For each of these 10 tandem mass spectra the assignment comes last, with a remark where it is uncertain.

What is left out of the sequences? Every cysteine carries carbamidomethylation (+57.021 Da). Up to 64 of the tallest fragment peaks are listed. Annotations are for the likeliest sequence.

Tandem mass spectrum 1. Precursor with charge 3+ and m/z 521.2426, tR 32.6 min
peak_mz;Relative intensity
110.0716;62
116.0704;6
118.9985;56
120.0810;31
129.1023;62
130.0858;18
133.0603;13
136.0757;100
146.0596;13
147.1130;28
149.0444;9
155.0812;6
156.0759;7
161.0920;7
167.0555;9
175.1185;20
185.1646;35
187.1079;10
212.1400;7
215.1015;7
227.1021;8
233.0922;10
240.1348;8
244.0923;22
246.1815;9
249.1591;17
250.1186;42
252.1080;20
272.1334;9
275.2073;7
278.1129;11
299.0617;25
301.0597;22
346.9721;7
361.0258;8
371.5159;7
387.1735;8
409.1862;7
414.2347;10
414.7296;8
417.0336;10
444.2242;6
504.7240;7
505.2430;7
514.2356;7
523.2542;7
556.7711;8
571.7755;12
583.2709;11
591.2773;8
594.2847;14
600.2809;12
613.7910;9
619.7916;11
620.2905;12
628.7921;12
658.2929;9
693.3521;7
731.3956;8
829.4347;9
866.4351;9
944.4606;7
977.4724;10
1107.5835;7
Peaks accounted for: 110.0716 (immonium H), 129.1023 (y1-H2O), 130.0858 (y1-NH3), 136.0757 (immonium Y), 147.1130 (y1), 250.1186 (a2), 252.1080 (internal GGH), 278.1129 (b2), 504.7240 (y9++), 594.2847 (y5-CH4SO), 658.2929 (y5), 693.3521 (y6-CH4SO), 944.4606 (y9-CH4SO)
Leading candidate: NYIYGGHVSNYM[+15.9949]K
P(correct): 0.40

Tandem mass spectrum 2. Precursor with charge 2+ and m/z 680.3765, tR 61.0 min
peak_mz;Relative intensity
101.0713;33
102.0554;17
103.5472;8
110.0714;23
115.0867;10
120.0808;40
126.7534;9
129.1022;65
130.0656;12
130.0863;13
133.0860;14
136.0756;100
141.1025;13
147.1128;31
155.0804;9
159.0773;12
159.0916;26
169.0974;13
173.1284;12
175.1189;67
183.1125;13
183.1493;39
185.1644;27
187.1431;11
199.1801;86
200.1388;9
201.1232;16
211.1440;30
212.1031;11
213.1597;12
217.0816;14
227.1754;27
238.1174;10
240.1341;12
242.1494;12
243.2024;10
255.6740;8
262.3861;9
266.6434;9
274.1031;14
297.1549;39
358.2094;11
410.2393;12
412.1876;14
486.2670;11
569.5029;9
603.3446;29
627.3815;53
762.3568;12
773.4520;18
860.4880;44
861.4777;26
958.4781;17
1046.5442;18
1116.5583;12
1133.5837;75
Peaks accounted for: 102.0554 (immonium E), 175.1189 (y1), 199.1801 (a2), 227.1754 (b2), 274.1031 (internal SGE), 486.2670 (y9-H2O++), 603.3446 (y5), 773.4520 (y7), 860.4880 (y8), 1046.5442 (y10), 1116.5583 (y11-NH3), 1133.5837 (y11)
Leading candidate: LLSGESGISLIDR
P(correct): 0.90

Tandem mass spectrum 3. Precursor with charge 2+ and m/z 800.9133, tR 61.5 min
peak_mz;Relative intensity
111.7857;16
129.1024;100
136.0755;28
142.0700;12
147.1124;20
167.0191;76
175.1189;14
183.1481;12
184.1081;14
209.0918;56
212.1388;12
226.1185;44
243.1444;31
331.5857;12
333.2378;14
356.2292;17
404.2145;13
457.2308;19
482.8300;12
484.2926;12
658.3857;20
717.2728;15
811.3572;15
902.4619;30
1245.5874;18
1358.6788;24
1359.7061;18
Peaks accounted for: -
Leading candidate: unknown

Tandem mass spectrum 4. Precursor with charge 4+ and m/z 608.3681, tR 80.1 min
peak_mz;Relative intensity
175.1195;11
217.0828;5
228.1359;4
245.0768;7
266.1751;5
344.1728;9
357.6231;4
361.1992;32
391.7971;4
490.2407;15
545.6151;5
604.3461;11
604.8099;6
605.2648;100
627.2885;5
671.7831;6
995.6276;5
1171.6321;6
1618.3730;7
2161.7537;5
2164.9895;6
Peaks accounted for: -
Leading candidate: unknown

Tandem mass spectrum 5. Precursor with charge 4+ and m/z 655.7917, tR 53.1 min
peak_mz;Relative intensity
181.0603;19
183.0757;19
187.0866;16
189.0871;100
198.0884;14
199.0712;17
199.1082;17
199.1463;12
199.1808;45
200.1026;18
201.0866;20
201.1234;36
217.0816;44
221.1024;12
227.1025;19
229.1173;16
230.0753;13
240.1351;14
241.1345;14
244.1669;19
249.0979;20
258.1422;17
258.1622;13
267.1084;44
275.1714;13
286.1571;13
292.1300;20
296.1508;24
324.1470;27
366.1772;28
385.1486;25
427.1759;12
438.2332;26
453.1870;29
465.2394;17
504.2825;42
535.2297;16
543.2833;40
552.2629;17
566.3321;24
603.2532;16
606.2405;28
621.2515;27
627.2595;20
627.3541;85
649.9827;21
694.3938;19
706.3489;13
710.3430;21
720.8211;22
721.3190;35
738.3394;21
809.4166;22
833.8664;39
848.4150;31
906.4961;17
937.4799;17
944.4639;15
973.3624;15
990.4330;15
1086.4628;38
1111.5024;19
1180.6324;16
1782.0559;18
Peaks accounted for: -
Leading candidate: unassigned

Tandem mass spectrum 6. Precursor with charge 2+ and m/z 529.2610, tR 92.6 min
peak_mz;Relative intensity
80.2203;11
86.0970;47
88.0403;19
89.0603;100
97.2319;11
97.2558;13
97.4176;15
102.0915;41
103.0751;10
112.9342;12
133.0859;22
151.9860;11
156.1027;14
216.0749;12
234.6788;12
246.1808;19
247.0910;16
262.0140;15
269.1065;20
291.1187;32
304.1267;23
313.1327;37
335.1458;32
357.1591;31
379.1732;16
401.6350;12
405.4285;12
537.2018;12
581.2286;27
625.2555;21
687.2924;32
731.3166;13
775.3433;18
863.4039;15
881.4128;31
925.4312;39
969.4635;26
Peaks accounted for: -
Leading candidate: not identified

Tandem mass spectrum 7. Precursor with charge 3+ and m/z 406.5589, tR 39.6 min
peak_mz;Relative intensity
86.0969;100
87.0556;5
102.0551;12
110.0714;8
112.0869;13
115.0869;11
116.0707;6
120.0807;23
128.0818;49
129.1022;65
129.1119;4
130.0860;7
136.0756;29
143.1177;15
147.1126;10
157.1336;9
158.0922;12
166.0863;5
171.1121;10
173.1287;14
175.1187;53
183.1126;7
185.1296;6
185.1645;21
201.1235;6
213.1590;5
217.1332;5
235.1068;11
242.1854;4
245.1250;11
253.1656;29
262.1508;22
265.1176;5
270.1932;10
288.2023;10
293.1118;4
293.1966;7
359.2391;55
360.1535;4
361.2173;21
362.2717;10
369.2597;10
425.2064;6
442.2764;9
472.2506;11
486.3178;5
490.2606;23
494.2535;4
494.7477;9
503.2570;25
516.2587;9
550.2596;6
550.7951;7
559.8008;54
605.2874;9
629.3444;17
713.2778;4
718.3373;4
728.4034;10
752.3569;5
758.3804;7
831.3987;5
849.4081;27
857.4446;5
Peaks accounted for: -
Leading candidate: unknown

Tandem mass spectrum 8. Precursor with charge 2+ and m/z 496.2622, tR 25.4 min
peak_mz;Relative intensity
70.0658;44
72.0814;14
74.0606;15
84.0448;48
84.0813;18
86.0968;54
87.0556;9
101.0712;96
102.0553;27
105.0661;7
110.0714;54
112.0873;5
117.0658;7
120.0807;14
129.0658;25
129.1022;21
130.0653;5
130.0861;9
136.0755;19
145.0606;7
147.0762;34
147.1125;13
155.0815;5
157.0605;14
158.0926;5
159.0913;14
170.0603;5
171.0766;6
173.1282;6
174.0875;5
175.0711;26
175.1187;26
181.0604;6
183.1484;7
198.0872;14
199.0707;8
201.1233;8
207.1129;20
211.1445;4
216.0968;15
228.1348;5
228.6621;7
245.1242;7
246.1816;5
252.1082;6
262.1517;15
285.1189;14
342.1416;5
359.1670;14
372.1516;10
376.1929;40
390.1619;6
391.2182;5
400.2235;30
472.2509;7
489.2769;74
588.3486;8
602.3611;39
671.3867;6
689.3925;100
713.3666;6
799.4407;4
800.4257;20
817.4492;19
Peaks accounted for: 70.0658 (immonium P), 74.0606 (a1), 84.0813 (immonium K-NH3), 87.0556 (immonium N), 112.0873 (immonium R-NH3), 158.0926 (y1-NH3), 171.0766 (b2-H2O), 175.1187 (y1), 285.1189 (b3-H2O), 372.1516 (b4-H2O), 390.1619 (b4), 602.3611 (y5), 671.3867 (y6-H2O), 689.3925 (y6)
Leading candidate: TSNSTPTKR
P(correct): 0.60

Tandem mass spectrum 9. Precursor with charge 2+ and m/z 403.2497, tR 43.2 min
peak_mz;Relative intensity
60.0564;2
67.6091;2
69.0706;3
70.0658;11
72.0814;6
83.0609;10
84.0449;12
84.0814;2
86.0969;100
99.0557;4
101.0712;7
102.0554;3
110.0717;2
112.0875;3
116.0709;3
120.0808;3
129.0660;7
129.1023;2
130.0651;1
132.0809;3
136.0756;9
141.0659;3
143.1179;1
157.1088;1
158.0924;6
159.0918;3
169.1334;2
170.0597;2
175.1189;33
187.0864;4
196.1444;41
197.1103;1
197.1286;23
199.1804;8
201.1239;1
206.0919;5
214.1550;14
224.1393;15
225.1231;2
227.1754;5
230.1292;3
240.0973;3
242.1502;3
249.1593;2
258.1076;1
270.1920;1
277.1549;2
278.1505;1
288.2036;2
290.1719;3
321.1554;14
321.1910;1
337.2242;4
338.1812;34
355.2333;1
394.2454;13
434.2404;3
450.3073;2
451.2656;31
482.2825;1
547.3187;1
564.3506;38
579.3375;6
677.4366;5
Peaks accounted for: 72.0814 (immonium V), 86.0969 (immonium L/I), 112.0875 (immonium R-NH3), 136.0756 (immonium Y), 143.1179 (a2), 157.1088 (y1-H2O), 158.0924 (y1-NH3), 175.1189 (y1), 199.1804 (internal LI-CO), 214.1550 (a3), 224.1393 (b3-H2O), 227.1754 (internal LI), 242.1502 (b3), 249.1593 (internal IY-CO), 277.1549 (internal IY), 321.1554 (y2-NH3), 337.2242 (b4-H2O), 338.1812 (y2), 355.2333 (b4), 394.2454 (p-H2O++), 434.2404 (y3-NH3), 450.3073 (b5-H2O), 451.2656 (y3), 547.3187 (y4-NH3), 564.3506 (y4)
Leading candidate: AVALIYR
P(correct): 0.55

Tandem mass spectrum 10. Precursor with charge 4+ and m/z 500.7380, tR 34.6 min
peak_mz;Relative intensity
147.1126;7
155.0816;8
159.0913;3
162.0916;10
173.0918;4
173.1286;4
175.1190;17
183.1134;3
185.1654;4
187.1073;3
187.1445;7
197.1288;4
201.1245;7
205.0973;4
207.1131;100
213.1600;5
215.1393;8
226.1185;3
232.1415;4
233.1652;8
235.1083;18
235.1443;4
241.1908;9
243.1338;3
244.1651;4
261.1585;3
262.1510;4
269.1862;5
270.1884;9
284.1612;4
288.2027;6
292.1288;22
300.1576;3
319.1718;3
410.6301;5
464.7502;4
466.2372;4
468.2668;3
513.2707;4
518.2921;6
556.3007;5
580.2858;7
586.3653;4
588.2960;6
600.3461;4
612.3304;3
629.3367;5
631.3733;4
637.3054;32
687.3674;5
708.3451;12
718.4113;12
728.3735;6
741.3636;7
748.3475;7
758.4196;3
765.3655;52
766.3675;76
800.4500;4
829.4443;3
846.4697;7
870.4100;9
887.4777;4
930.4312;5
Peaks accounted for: -
Leading candidate: unassigned

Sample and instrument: Protease for the digest: trypsin. The instrument was Q Exactive, and the fragmentation method was HCD.